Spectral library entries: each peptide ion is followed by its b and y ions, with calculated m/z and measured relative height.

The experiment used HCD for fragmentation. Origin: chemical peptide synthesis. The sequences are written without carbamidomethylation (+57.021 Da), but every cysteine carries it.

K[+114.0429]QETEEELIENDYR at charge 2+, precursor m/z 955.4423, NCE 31
175.12; 12 (y1)
338.18; 100 (y2)
371.20; 38 (b2)
453.21; 9 (y3)
500.25; 42 (b3)
526.26; 1 (y8(2+))
567.25; 37 (y4)
601.29; 12 (b4)
696.29; 75 (y5)
730.34; 11 (b5)
809.38; 48 (y6)
859.38; 11 (b6)
922.46; 39 (y7)
988.42; 12 (b7)
1051.51; 33 (y8)
1101.51; 15 (b8)
1180.55; 36 (y9)
1214.59; 10 (b9)
1309.59; 26 (y10)
1343.63; 3 (b10)
1410.64; 41 (y11)
1539.68; 50 (y12)
1572.70; 2 (b12)
1667.74; 8 (y13)

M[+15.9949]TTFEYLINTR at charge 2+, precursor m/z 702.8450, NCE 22
175.12; 6 (y1)
249.09; 100 (b2)
276.17; 10 (y2)
350.14; 15 (b3)
390.21; 56 (y3)
497.21; 11 (b4)
503.29; 47 (y4)
578.80; 6 (y9(2+))
616.38; 39 (y5)
626.25; 25 (b5)
779.44; 58 (y6)
789.31; 11 (b6)
902.40; 11 (b7)
908.48; 58 (y7)
1015.48; 12 (b8)
1055.55; 69 (y8)
1156.60; 68 (y9)
1257.65; 8 (y10)

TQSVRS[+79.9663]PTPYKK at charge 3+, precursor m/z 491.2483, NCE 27
147.11; 8 (y1)
230.11; 32 (b2)
268.17; 4 (y4(2+))
275.21; 3 (y2)
317.15; 2 (b3)
367.22; 7 (y6(2+))
370.16; 4 (b6(2+))
469.21; 1 (b8(2+))
528.77; 3 (y8(2+))
535.32; 18 (y4)
578.30; 6 (y9(2+))
621.82; 100 (y10(2+))
685.85; 6 (y11(2+))
733.42; 8 (y6)

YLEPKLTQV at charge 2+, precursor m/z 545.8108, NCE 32
118.09; 13 (y1)
246.14; 7 (y2)
277.15; 83 (b2)
347.19; 5 (y3)
406.20; 12 (b3)
460.28; 3 (y4)
588.37; 13 (y5)
685.42; 100 (y6)
744.43; 4 (b6)
814.47; 41 (y7)
845.48; 7 (b7)
927.55; 10 (y8)
973.54; 6 (b8)

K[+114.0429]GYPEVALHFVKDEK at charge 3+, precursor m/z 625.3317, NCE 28
147.11; 33 (y1)
276.16; 65 (y2)
300.17; 17 (b2)
391.18; 9 (y3)
430.22; 6 (b7(2+))
451.74; 30 (y7(2+))
463.23; 60 (b3)
508.28; 8 (y8(2+))
519.28; 11 (y4)
543.80; 7 (y9(2+))
555.29; 15 (b9(2+))
593.33; 22 (y10(2+))
618.35; 18 (y5)
678.36; 6 (b11(2+))
689.33; 17 (b5)
706.38; 100 (y12(2+))
742.41; 5 (b12(2+))
765.41; 42 (y6)
787.91; 45 (y13(2+))
788.39; 36 (b6)
799.92; 50 (b13(2+))
816.43; 49 (y14(2+))
859.43; 21 (b7)
864.44; 12 (b14(2+))
902.47; 25 (y7)
972.51; 20 (b8)
1015.56; 11 (y8)
1086.59; 9 (y9)

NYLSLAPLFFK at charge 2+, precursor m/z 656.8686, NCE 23
147.11; 3 (y1)
278.11; 71 (b2)
294.18; 6 (y2)
391.20; 66 (b3)
441.25; 4 (y3)
478.23; 14 (b4)
518.32; 3 (y9(2+))
591.31; 3 (b5)
599.85; 3 (y10(2+))
651.39; 33 (y5)
662.35; 6 (b6)
722.42; 41 (y6)
835.51; 27 (y7)
922.54; 100 (y8)
1035.62; 74 (y9)

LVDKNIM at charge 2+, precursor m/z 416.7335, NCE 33
150.06; 85 (y1)
213.16; 38 (b2)
263.14; 12 (y2)
342.21; 5 (b6(2+))
377.19; 13 (y3)
456.28; 15 (b4)
505.28; 20 (y4)
570.32; 100 (b5)
620.31; 75 (y5)
683.41; 12 (b6)
719.38; 33 (y6)

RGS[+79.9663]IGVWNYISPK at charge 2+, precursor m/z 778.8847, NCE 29
147.11; 11 (y1)
214.13; 11 (b2)
244.17; 100 (y2)
331.20; 72 (y3)
381.13; 8 (b3)
444.28; 7 (y4)
475.72; 5 (b8(2+))
551.23; 5 (b5)
557.25; 5 (b9(2+))
607.34; 12 (y5)
650.30; 17 (b6)
721.39; 53 (y6)
836.38; 7 (b7)
907.47; 12 (y7)
950.42; 19 (b8)
1063.56; 12 (y9)
1113.49; 21 (b9)
1176.64; 14 (y10)
1226.57; 32 (b10)
1313.60; 16 (b11)

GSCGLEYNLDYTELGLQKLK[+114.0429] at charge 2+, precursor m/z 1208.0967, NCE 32
261.16; 45 (y1)
305.09; 11 (b3)
362.11; 28 (b4)
374.24; 43 (y2)
475.20; 18 (b5)
502.33; 77 (y3)
604.24; 19 (b6)
630.39; 29 (y4)
743.48; 23 (y5)
767.30; 15 (b7)
800.50; 100 (y6)
881.35; 11 (b8)
913.58; 47 (y7)
994.43; 19 (b9)
1042.63; 28 (y8)
1143.67; 65 (y9)
1306.74; 54 (y10)
1421.76; 74 (y11)
1534.85; 36 (y12)
1648.89; 48 (y13)
1811.95; 40 (y14)
1941.00; 15 (y15)

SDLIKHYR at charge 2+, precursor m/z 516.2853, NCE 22
175.12; 11 (y1)
203.07; 5 (b2)
302.17; 4 (y4(2+))
316.15; 54 (b3)
338.18; 15 (y2)
358.71; 14 (y5(2+))
415.26; 100 (y6(2+))
429.23; 32 (b4)
472.77; 7 (y7(2+))
475.24; 67 (y3)
557.33; 4 (b5)
603.34; 65 (y4)
694.39; 4 (b6)
716.42; 25 (y5)
829.50; 4 (y6)
857.45; 7 (b7)